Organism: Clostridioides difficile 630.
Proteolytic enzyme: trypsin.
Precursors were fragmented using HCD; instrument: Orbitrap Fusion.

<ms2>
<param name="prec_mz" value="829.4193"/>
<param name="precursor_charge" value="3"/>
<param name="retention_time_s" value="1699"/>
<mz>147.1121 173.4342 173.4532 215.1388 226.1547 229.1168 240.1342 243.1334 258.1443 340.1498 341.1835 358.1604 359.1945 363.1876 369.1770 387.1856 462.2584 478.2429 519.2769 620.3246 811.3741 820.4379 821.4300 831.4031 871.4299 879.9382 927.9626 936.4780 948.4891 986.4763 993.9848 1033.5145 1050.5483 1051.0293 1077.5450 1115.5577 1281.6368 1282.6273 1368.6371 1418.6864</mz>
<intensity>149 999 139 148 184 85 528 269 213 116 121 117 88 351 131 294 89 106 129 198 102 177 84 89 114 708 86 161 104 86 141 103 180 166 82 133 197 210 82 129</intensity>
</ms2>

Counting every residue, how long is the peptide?
The peptide is 23 residues long.

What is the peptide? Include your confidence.
1) GSIEIDIPKDHGFEQSLTGVSEK (0.99)

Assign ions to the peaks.
y16^2+: 879.9382
b3-H2O: 240.1342
y3: 363.1876
b4: 387.1856
int. IE: 243.1334
b3: 258.1443
y6: 620.3246
y12: 1281.6368
int. PK: 226.1547
y19^2+: 1050.5483
y8: 820.4379
y17^2+: 936.4780
y1: 147.1121
int. LT: 215.1388
y18^2+: 993.9848
b4-H2O: 369.1770
y5: 519.2769
y13: 1418.6864
int. PKD: 341.1835
int. EID: 358.1604
int. EID-H2O: 340.1498
y16-NH3^2+: 871.4299
int. PKDH: 478.2429
y9: 948.4891
y15^2+: 831.4031
y4: 462.2584
a4: 359.1945
y17-NH3^2+: 927.9626
int. ID: 229.1168
y10: 1077.5450